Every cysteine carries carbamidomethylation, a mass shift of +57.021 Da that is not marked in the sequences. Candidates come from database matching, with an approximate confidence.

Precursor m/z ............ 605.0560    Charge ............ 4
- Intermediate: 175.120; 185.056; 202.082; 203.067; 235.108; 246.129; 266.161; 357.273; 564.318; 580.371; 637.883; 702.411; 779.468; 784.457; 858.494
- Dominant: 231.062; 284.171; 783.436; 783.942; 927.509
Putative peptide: DDFSNCLYQDLRIPLSPVHK
Chance of being right: 0.90
Molecular formula: C107H165N29O33S
Explained intensity: 59%
Protein: Ectonucleotide pyrophosphatase/phosphodiesterase family member 1 (Enpp1, P06802)
Protein positions: 687-706
Protein's organism: Mus musculus
Precursor neutral mass: 2416.195 Da
Fragment assignments: 284.171 y2+, 580.371 y10++, 637.883 y11++, 783.436 y13++, 231.062 b2+, 266.161 y2-H2O+, 203.067 a2+, 202.082 internal-SN, 235.108 internal-FS, 783.942 y13++ 13C

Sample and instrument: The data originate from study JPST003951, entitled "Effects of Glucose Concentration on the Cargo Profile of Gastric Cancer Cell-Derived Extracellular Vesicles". The sample was sourced from Mus musculus. Peptides were generated by digestion with trypsin. MS/MS acquired on Q Exactive.